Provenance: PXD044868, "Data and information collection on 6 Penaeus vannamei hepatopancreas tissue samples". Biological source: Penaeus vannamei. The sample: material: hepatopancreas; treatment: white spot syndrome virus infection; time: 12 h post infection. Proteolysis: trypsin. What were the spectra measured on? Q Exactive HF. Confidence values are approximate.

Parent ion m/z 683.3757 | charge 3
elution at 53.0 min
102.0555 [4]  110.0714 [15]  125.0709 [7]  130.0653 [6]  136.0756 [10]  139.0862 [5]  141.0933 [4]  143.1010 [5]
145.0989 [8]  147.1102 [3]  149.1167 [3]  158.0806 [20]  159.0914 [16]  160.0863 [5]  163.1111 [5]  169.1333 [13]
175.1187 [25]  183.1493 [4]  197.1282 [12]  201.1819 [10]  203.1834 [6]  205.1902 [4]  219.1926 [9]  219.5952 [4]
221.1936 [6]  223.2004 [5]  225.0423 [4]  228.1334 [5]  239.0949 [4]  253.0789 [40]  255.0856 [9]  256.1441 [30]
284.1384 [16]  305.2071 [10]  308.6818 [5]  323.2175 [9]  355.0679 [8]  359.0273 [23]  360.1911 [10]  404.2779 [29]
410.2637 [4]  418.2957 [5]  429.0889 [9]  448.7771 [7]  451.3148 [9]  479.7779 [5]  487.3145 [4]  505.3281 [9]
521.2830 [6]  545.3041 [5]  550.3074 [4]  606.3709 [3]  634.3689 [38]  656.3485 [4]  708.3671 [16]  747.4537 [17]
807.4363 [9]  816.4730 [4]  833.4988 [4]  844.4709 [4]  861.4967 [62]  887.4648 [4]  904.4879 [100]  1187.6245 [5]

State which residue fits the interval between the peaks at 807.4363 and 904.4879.
The match is proline (P): gap 97.0516, residue mass 97.0528.

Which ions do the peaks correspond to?
m/z 175.1187: y1 +R
m/z 545.3041: y4 +IQE
m/z 708.3671: y5 +Y
m/z 807.4363: y6 +V
m/z 904.4879: y7 +P
m/z 1187.6245: y9 +PW
m/z 404.2779: b1 +(+304.21)-V
m/z 505.3281: b2 +T
m/z 634.3689: b3 +E
m/z 747.4537: b4 +L
m/z 861.4967: b5 +N
m/z 887.4648: y7-NH3
m/z 487.3145: b2-H2O
m/z 844.4709: b5-NH3
m/z 606.3709: a3
m/z 833.4988: a5
m/z 169.1333: int. PV-CO
m/z 197.1282: int. PV
m/z 228.1334: int. LN
m/z 256.1441: int. PW-CO
m/z 284.1384: int. PW
m/z 360.1911: int. PVY
m/z 102.0555: E immonium
m/z 136.0756: Y immonium
m/z 159.0914: W immonium

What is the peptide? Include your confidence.
(+304.21)-VTELNPWPVYIQER
How sure: 99%

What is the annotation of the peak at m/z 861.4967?
Peak at m/z 861.4967, assigned b5: the first 5 residues (VTELN), charge 1+.

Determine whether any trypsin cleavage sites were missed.
There are none.

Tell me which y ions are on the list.
y1, y4, y5, y6, y7 and y9.

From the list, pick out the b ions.
b1, b2, b3, b4 and b5.